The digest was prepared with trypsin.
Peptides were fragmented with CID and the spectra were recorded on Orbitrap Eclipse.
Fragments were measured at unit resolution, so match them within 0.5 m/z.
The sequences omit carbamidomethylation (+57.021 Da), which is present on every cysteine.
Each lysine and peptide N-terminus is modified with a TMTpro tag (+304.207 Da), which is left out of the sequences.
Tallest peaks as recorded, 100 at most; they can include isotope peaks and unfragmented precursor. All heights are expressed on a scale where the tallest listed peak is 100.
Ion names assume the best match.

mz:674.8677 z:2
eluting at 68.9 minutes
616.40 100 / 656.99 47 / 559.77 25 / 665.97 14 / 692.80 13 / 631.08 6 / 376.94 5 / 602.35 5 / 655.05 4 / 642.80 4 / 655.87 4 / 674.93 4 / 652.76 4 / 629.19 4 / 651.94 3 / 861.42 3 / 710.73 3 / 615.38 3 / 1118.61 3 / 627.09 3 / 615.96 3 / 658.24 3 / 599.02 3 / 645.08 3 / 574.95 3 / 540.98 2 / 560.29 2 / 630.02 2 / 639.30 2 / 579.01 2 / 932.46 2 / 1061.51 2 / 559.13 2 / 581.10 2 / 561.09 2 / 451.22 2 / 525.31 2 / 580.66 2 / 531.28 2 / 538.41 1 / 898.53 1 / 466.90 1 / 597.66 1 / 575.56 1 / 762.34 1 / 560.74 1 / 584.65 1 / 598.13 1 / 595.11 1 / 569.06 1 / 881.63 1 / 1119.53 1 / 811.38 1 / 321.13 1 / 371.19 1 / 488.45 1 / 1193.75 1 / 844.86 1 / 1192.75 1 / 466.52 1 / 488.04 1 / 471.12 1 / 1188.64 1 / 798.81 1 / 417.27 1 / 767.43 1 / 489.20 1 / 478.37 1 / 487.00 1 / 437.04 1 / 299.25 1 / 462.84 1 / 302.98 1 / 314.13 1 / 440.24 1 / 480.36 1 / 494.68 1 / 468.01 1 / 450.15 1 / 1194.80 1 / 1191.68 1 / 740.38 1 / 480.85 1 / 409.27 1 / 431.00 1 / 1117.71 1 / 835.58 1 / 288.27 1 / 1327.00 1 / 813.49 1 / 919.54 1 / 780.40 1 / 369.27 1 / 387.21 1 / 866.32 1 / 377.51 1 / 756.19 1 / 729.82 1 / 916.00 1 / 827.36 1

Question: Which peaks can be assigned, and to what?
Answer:
861.42	b5
932.46	b6 +A
1061.51	b7 +E
1118.61	b8 +G
615.38	b3-H2O
616.40	b3-NH3
665.97	p-H2O^2
1119.53	b8 isotope

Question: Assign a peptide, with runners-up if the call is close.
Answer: EQAEVAEGIV (99%)

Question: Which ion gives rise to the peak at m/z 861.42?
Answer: The peak at m/z 861.42 is assigned to b5, which represents the first 5 residues (EQAEV), charge 1+.

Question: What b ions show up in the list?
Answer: b5, b6, b7 and b8.

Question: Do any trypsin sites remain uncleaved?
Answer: Missed sites: 0.

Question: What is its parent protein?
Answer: Amino acid/metabolite permease in hypothetical Actinobacterial gene cluster, BAT1-like (KY5_7301c, A0A291QKT5), residues 498 to 507.